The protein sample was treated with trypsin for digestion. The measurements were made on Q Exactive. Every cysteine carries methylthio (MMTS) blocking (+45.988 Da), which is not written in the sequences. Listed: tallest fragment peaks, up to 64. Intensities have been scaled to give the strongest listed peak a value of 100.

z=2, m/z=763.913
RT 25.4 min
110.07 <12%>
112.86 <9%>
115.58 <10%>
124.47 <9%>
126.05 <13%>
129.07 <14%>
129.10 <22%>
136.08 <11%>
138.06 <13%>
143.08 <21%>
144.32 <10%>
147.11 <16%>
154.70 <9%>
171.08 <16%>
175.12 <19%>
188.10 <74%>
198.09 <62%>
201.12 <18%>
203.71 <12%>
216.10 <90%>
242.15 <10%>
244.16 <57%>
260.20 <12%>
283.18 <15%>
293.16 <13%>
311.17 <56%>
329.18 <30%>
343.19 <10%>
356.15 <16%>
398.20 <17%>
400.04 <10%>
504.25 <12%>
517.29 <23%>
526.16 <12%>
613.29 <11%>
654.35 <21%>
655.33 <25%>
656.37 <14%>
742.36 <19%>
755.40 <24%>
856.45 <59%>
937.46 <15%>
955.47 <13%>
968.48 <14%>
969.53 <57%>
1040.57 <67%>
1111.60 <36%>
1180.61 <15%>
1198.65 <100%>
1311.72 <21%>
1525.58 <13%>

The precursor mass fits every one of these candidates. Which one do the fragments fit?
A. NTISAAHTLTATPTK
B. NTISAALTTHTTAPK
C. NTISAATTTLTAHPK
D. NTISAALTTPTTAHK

B (NTISAALTTHTTAPK).

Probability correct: 0.99
Peak labels:
110.07: imm. H
129.10: y1-H2O
143.08: internal AA
147.11: y1
188.10: a2
198.09: b2-H2O
201.12: internal IS
216.10: b2
244.16: y2
311.17: b3-H2O
329.18: b3
343.19: internal ISAA
398.20: b4-H2O
517.29: y5
654.35: y6
656.37: y13²⁺
755.40: y7
856.45: y8
969.53: y9
1040.57: y10
1111.60: y11
1180.61: y12-H2O
1198.65: y12
1311.72: y13